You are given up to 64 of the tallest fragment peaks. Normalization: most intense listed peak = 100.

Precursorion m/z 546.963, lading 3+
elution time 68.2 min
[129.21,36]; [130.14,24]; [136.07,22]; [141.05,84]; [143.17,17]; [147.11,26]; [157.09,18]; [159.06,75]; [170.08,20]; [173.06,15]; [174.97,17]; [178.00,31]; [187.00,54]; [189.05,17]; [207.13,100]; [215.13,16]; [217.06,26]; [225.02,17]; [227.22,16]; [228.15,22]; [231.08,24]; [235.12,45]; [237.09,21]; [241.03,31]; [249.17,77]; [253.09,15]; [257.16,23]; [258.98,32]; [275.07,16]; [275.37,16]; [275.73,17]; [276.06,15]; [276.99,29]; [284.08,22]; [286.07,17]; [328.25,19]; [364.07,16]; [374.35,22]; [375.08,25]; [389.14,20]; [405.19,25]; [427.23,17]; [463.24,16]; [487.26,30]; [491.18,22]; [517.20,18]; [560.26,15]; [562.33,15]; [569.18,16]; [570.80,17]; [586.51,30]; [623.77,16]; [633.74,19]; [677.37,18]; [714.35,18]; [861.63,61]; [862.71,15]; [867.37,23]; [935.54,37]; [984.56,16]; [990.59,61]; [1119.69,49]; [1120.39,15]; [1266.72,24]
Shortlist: {"GEVSFEEFQVLVKK": "99%"}
Formula: C76H119N17O23
Intensity explained: 36%
Backbone bonds with an ion: 12 of 13
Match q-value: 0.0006
Specificity: one end was not made by the enzyme
Fragment assignments: 159.06: a2 | 861.63: y7 | 990.59: y8 | 187.00: b2 | 1119.69: y9 | 129.21: y1-H2O | 586.51: y5 | 487.26: y4 | 147.11: y1 | 1266.72: y10 | 257.16: y2-H2O | 374.35: y3 | 633.74: y10^2 or b11^2 | 714.35: y6 | 677.37: y11^2 | 286.07: b3 | 463.24: b8^2 | 275.07: y2 | 560.26: y9^2 | 862.71: y7 M+1

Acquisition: Peptides were generated by digestion with trypsin. The fragmentation method was HCD. Low-resolution MS/MS; allow 0.5 m/z on fragment masses.